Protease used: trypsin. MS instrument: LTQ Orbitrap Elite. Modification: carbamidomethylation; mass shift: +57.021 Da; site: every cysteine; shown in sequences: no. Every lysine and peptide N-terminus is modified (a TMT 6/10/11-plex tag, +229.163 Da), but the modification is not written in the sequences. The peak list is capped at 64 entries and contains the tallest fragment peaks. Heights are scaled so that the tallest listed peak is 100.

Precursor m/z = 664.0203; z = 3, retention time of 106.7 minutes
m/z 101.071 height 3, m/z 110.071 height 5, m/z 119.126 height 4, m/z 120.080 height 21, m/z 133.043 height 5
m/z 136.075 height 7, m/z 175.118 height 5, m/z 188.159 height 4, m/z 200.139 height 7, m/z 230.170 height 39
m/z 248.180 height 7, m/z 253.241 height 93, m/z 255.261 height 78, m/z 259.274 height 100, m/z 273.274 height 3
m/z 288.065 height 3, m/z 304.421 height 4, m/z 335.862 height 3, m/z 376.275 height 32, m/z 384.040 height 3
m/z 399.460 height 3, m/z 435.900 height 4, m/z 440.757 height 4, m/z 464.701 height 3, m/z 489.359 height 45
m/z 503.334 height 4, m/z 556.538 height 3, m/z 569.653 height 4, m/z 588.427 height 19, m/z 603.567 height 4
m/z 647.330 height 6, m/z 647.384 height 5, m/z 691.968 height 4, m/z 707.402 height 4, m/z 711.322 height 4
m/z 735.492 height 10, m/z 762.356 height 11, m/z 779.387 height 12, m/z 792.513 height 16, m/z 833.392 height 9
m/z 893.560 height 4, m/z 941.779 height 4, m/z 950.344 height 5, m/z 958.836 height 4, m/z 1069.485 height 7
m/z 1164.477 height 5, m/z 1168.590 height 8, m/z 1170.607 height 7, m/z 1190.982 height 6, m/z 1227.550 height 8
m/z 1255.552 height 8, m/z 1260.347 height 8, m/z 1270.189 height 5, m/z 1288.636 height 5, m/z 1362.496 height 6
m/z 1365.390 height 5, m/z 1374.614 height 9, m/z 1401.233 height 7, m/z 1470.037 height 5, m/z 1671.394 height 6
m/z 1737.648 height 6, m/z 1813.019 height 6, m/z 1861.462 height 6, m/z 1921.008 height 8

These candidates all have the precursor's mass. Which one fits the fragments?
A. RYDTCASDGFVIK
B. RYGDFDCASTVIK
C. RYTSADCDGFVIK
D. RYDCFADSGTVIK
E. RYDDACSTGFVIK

RYDDACSTGFVIK, candidate E.

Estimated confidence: 99%
Assignments: 120.080 [imm. F] | 133.043 [imm. C(cam)] | 136.075 [imm. Y] | 230.170 [cleaved tag] | 376.275 [y1] | 489.359 [y2] | 588.427 [y3] | 647.330 [b3-NH3] | 735.492 [y4] | 762.356 [b4-NH3] | 779.387 [b4] | 792.513 [y5] | 833.392 [b5-NH3] | 893.560 [y6] | 1227.550 [a9] | 1255.552 [b9]